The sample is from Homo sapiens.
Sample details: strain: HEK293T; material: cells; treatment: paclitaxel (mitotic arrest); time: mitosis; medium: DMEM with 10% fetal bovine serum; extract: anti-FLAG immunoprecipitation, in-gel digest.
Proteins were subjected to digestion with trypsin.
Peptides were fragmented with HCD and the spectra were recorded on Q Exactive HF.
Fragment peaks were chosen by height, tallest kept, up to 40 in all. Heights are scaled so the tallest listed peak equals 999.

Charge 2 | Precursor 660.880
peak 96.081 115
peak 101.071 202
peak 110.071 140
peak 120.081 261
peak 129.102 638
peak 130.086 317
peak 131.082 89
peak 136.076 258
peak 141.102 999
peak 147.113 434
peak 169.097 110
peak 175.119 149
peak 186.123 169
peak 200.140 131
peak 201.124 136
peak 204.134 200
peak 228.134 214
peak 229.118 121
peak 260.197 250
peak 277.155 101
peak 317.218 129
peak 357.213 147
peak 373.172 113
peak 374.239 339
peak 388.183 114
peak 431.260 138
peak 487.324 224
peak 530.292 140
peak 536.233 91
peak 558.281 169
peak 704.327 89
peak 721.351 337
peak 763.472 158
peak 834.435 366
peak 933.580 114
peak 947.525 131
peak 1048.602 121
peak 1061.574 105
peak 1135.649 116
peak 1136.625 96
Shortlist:
  (cam)-KSDGIYIINLK (confidence 0.50)
  K(cam)SDGIYIINLK (confidence 0.40)
Same sequence; the site is what is uncertain.
Measured neutral mass: 1319.745 Da
Marked peaks under the best match:
* 147.113 = y1
* 260.197 = y2
* 374.239 = y3
* 487.324 = y4
* 763.472 = y6
* 933.580 = y8
* 1048.602 = y9
* 186.123 = b1
* 388.183 = b3
* 721.351 = b6
* 834.435 = b7
* 947.525 = b8
* 129.102 = y1-H2O
* 130.086 = y1-NH3
* 357.213 = y3-NH3
* 704.327 = b6-NH3
* 200.140 = internal-IN-CO
* 228.134 = internal-IN
* 277.155 = internal-IY
* 373.172 = internal-SDGI
* 136.076 = Imm-Y